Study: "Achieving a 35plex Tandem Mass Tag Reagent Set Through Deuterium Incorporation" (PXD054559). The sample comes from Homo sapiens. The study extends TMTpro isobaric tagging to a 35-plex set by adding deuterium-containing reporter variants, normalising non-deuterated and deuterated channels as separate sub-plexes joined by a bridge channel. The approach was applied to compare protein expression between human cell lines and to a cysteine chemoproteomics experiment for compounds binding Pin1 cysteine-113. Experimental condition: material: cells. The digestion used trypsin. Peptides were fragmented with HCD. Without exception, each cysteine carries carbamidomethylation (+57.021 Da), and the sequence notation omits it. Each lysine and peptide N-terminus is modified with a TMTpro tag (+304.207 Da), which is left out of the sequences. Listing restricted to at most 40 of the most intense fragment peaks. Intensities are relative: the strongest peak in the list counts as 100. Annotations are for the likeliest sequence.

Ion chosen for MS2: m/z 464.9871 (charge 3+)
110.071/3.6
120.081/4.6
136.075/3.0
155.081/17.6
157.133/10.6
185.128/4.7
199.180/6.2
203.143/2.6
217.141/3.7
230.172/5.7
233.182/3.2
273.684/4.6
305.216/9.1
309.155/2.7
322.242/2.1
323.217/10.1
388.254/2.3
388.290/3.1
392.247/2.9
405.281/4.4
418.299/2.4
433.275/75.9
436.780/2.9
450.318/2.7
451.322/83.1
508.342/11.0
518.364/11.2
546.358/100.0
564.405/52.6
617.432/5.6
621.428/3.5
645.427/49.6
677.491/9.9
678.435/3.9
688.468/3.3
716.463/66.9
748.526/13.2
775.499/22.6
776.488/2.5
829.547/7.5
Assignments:
157.133 internal-AL-CO
185.128 internal-AL
305.216 whole tag
405.281 a1
433.275 b1
451.322 y1
518.364 a2
546.358 b2
564.405 y2
617.432 a3
645.427 b3
677.491 y3
688.468 a4
716.463 b4
748.526 y4
829.547 b5
Rank 1: QLVALLK (highly likely); else QLVAILK (less likely)
Theoretical neutral mass: 1391.9361 Da | Intensity explained: 80% | Backbone bonds with an ion: 6 of 6 | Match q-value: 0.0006